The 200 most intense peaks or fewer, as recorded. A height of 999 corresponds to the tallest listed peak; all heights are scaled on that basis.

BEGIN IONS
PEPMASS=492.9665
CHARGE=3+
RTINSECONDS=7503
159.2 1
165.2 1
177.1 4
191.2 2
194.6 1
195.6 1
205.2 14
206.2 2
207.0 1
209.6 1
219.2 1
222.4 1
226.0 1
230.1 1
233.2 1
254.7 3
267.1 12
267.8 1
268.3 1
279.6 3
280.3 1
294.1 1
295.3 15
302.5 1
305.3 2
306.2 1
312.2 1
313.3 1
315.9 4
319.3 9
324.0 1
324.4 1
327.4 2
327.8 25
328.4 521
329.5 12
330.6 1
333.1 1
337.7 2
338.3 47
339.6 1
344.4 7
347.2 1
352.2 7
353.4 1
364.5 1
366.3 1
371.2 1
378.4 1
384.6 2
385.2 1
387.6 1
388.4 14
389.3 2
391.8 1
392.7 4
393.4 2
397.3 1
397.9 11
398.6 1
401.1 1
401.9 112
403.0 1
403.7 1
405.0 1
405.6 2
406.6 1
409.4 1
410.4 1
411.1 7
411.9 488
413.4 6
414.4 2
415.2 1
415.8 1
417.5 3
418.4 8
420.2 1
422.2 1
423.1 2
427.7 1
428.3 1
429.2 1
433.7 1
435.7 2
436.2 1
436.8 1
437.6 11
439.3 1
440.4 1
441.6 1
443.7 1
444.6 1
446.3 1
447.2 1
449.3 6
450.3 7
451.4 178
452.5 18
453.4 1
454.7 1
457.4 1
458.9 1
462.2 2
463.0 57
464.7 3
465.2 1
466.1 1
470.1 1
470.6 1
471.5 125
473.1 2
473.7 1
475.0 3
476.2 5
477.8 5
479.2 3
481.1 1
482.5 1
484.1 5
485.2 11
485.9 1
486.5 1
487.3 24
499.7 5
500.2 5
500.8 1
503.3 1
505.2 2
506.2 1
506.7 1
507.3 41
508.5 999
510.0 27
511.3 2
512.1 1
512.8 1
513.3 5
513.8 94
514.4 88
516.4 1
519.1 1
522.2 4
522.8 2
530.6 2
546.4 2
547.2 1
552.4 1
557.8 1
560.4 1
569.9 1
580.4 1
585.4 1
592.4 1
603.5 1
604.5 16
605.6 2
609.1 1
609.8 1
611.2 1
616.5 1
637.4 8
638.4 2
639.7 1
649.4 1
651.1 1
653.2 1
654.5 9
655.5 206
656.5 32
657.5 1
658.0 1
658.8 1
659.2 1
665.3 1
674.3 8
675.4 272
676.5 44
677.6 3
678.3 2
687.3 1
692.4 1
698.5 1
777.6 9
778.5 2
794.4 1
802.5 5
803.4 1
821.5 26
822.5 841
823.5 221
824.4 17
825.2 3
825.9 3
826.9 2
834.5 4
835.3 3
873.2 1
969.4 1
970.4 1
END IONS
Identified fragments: 451.4 [y1+ +K[TMTpro]], 508.5 [y2+ +G], 655.5 [y3+ +F], 328.4 [y3++], 401.9 [y4++ +F], 675.4 [b3+ +[TMTpro]-IWA], 338.3 [b3++], 822.5 [b4+ +F], 411.9 [b4++], 513.8 [b6++ +FG], 487.3 [prec-H2O+++], 452.5 [y1+ iso1], 656.5 [y3+ iso1], 676.5 [b3+ iso1], 823.5 [b4+ iso1]
ID: [TMTpro]-IWAFFGK[TMTpro] (prob. 0.99)
Monoisotopic mass: 1475.8786 Da
Bonds covered: 4 of 6
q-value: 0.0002
Species: Mus musculus

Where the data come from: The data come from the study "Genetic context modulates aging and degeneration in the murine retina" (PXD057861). In terms of species, the sample is from Mus musculus. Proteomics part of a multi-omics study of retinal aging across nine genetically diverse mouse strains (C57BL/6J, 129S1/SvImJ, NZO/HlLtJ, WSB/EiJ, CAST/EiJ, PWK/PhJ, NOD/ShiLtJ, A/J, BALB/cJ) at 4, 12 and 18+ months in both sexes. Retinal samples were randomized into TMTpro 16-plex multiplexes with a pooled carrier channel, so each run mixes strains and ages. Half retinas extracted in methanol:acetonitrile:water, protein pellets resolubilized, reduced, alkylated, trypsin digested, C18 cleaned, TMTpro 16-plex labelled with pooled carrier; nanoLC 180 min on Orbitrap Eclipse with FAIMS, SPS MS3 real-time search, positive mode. Experimental condition: material: retina; mixed conditions: nine mouse strains at 4, 12 and 18 months, both sexes, plus pooled carrier channel. Peptides were produced with trypsin as the protease. Which instrument and fragmentation? Orbitrap Eclipse and CID. The fragment scans are low resolution (about ±0.5 m/z).